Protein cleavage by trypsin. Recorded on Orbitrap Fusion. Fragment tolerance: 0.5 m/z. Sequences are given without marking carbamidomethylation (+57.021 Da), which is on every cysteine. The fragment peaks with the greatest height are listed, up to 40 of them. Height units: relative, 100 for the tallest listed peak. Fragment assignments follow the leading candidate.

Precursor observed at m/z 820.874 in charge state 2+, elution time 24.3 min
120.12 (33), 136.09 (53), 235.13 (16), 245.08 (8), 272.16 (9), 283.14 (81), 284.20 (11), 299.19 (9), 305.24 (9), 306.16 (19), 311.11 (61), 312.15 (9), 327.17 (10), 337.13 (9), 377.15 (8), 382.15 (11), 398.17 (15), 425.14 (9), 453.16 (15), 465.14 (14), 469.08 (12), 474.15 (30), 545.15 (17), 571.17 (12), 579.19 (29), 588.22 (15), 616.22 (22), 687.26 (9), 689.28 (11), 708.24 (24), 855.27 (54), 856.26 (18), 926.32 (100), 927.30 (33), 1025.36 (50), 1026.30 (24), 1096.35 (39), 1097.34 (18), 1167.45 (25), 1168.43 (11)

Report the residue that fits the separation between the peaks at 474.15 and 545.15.
The separation is 71.00, consistent with alanine (A) at residue mass 71.04.

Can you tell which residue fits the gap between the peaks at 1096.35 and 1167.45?
It works out to 71.10, which fits alanine (A) (residue mass 71.04).

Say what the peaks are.
* 305.24 = y3
* 465.14 = y4
* 579.19 = y5
* 708.24 = y6
* 855.27 = y7
* 926.32 = y8
* 1025.36 = y9
* 1096.35 = y10
* 1167.45 = y11
* 311.11 = b2
* 474.15 = b3
* 545.15 = b4
* 616.22 = b5
* 283.14 = a2
* 588.22 = a5
* 687.26 = a6
* 136.09 = imm(Y)
* 856.26 = y7 iso1
* 927.30 = y8 iso1
* 1026.30 = y9 iso1
* 1097.34 = y10 iso1
* 1168.43 = y11 iso1

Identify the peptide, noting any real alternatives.
FYYAAVAFENCSAK
Certainty: almost certain

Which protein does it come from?
RE70333p (cg1316, Q9VZE4, Drosophila melanogaster), residues 173 to 186.

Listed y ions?
y3, y4, y5, y6, y7, y8, y9, y10 and y11.

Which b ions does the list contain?
b2, b3, b4 and b5.